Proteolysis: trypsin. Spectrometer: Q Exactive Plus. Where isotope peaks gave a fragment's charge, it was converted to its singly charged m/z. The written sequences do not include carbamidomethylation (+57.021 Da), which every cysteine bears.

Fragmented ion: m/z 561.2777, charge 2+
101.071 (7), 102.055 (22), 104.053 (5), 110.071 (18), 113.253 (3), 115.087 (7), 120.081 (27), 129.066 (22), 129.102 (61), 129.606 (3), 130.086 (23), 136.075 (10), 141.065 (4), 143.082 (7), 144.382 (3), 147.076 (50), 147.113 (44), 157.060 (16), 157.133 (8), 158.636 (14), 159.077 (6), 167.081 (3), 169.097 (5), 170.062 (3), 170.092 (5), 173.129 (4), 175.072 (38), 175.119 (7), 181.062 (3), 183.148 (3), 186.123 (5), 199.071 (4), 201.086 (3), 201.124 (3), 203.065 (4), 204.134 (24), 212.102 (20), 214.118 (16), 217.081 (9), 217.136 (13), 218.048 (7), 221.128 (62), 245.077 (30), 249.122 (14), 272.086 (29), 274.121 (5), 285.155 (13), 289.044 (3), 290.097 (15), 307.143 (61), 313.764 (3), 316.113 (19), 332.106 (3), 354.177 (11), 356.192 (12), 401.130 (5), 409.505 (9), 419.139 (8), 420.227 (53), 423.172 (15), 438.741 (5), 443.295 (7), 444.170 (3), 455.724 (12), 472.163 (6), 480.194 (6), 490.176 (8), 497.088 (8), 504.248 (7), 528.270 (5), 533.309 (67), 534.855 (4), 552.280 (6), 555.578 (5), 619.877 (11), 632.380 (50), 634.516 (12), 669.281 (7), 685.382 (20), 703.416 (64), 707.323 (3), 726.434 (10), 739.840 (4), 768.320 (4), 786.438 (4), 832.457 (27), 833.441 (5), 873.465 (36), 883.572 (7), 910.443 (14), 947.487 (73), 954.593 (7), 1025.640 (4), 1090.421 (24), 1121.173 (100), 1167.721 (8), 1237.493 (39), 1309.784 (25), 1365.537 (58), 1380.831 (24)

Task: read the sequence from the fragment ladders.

Neutral mass 1120.541 Da (precursor m/z 561.2777, 2+).

y series from the C-terminal end, starting value H2O + H+ (19.018):
y1 147.113: +128.095 = K
y2 307.143: +160.030 = C(+57.02)
y3 420.227: +113.084 = L/I
y4 533.309: +113.082 = L/I
y5 632.380: +99.071 = V
y6 703.416: +71.036 = A
y7 832.457: +129.041 = E
y8 947.487: +115.030 = D
From the final y ion to the full peptide (MH+): 174.06 = a mass that would fit S + S

The b series is read from the N-terminus and starts from a proton (1.007):
b2 175.072: +174.065 = a mass that would fit S + S
b3 290.097: +115.025 = D
b4 419.139: +129.042 = E
b5 490.176: +71.037 = A

Together the steps give <174.065>DEAVLLCK, with each open stretch written as its mass. Each L may be isoleucine.

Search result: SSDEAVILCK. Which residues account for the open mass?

The gap of 174.065 is SS, calculated 174.064.
Calculated mass 1120.543 Da; observed 1120.541 Da.

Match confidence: 99%
Fragment annotation:
102.06 → imm E
129.10 → y1-H2O
130.09 → y1-NH3
147.08 → a2
147.11 → y1
157.06 → b2-H2O
175.07 → b2
272.09 → b3-H2O
290.10 → b3
307.14 → y2
316.11 → internal DEA
332.11 → internal SDE
401.13 → b4-H2O
419.14 → b4
420.23 → y3
472.16 → b5-H2O
490.18 → b5
533.31 → y4
552.28 → precursor-H2O++
632.38 → y5
703.42 → y6
832.46 → y7
947.49 → y8